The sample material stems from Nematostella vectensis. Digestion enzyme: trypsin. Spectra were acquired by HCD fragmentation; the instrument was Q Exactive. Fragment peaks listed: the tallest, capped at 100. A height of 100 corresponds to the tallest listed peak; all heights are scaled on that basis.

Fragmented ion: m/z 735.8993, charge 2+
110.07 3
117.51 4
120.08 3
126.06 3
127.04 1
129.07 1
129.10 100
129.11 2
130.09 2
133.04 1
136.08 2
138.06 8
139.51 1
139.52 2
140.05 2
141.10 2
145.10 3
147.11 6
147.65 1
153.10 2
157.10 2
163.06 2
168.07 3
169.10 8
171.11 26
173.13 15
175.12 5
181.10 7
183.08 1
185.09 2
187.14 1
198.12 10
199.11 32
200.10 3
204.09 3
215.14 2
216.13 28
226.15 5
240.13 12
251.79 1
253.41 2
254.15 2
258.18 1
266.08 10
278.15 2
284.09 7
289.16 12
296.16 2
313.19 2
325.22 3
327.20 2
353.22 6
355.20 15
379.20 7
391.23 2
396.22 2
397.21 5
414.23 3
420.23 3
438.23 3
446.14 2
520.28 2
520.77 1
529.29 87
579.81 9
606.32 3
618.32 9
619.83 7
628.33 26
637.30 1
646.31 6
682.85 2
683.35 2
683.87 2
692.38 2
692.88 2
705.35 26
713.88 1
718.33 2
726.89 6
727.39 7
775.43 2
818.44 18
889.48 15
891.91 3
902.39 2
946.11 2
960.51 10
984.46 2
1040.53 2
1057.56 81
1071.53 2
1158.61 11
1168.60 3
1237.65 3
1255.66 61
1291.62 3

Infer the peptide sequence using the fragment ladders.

Neutral precursor mass: 1469.784 Da, from m/z 735.8993 at charge 2+.

Beginning at water plus a proton (19.018), read the y ions from the C-terminus:
y1 175.12: +156.10 = R
y2 289.16: +114.04 = N
y(n) 618.32: +329.16 = a gap that this step does not resolve
y(n) 705.35: +87.03 = S
y(n) 818.44: +113.09 = L/I
y(n) 889.48: +71.04 = A
y(n) 960.51: +71.03 = A
y(n) 1057.56: +97.05 = P
y(n) 1158.61: +101.05 = T
y(n) 1255.66: +97.05 = P
From the last y ion up to MH+: 215.13 = perhaps K + S (order unknown)

b series, read from the N-terminus, starting from a proton (1.007):
b2 216.13: +215.12 = perhaps K + S (order unknown)
b3 313.19: +97.06 = P
b4 414.23: +101.04 = T

Together the steps give [215.12 Da]PTPAALS[329.16 Da]NR, with each open stretch written as its mass. I and L are not distinguished.

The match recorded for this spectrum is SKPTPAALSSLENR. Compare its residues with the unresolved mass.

- SK: calculated 215.127, observed 215.12
- SLE: calculated 329.159, observed 329.16
The whole peptide comes to 1469.784 Da, against 1469.784 measured.

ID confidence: 99%
Identified fragments: immonium R (129.11) | internal PA-28 (141.10) | internal PA (169.10) | y1 (175.12) | b2-18 (198.12) | b2-17 (199.11) | b2 (216.13) | internal KP (226.15) | internal PAA (240.13) | y2 (289.16) | b3-17 (296.16) | b3 (313.19) | internal KPT (327.20) | internal PAAL (353.22) | b4-18 (396.22) | b4-17 (397.21) | b4 (414.23) | internal PTPAA (438.23) | y10-18^2+ (520.28) | y10-17^2+ (520.77) | y10^2+ (529.29) | y11^2+ (579.81) | y5 (618.32) | y12^2+ (628.33) | y13-17^2+ (683.87) | y13^2+ (692.38) | y13^2+ isotope (692.88) | y6 (705.35) | prec-18^2+ (726.89) | prec-17^2+ (727.39) | y7 (818.44) | y8 (889.48) | y9 (960.51) | y10-17 (1040.53) | y10 (1057.56) | y11 (1158.61) | y12-18 (1237.65) | y12 (1255.66)